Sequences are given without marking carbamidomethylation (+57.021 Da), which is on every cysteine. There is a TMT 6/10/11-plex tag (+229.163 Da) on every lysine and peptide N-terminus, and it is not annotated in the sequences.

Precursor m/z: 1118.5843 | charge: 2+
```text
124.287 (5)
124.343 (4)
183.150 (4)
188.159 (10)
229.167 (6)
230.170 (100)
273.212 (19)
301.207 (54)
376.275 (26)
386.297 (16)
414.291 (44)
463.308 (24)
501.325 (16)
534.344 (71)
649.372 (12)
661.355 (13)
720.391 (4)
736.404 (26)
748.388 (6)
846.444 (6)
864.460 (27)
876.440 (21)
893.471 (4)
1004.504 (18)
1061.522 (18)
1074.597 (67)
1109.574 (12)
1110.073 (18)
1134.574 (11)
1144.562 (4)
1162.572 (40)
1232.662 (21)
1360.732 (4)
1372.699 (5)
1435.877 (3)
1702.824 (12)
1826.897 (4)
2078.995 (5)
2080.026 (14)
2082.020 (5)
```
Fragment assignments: 376.275 y1, 463.308 y2, 534.344 y3, 649.372 y4, 736.404 y5, 864.460 y6, 1074.597 y8, 1232.662 y10, 1360.732 y11, 301.207 b1, 414.291 b2, 501.325 b3, 661.355 b4, 748.388 b5, 876.440 b6, 1004.504 b7, 1061.522 b8, 1162.572 b9, 1372.699 b11, 1702.824 b14, 846.444 y6-H2O, 1144.562 b9-H2O, 273.212 a1, 386.297 a2, 720.391 a5, 1134.574 a9, 1109.574 precursor-H2O²⁺, 1110.073 precursor-NH3²⁺, 230.170 intact tag
Interpretation: AISCSQQGTPIQSDASK
Chance of being right: 0.99
Formula: C87[13C]8H160N24[15N]2O33S | Mass error: -1.4 ppm | Cleavages seen: 15 of 16 | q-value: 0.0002 | Protein: Filamin A (flna, I3KN85) | Taxon: Oreochromis niloticus

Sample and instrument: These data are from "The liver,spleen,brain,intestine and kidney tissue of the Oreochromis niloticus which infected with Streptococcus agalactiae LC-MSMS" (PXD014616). Derived from Oreochromis niloticus niloticus. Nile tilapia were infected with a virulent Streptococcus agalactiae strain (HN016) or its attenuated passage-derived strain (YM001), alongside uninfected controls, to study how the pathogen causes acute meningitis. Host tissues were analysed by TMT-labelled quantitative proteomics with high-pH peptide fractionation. Sample conditions: fraction: 10. Peptides were generated by digestion with trypsin. Spectra from Q Exactive, fragmentation method HCD.